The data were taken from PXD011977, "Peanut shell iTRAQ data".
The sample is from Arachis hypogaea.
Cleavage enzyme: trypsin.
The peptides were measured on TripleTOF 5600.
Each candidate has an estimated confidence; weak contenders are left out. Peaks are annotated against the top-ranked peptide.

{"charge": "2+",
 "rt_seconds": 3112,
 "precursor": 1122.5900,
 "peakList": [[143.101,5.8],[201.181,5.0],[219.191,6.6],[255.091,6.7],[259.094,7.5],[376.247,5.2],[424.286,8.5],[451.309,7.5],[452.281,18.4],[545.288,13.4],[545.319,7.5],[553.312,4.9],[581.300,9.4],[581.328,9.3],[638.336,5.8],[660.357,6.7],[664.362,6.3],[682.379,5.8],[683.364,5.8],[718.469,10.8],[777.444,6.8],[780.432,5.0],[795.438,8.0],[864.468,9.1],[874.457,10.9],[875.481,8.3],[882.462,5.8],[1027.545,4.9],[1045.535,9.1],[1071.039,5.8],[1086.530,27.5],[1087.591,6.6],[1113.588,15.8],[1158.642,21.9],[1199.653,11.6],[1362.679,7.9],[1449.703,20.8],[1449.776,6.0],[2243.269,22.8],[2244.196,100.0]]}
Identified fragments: 874.457: y7, 1086.530: y9, 1362.679: y11, 1449.703: y12, 452.281: b1, 581.328: b2, 682.379: b3, 795.438: b4, 1045.535: b6, 1158.642: b7, 664.362: b3-H2O, 777.444: b4-H2O, 864.468: b5-H2O, 1027.545: b6-H2O, 424.286: a1, 1113.588: precursor-H2O 2+
Candidates:
1) (itraq8)-FETLSYLPDLTDEQLR, 99%
Error: +1.2 ppm; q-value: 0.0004; Protein: Ribulose bisphosphate carboxylase small subunit (rbcS, A0A075M506); Residues: 63-78; Stretches of unproven order: P8-D9, L10-R16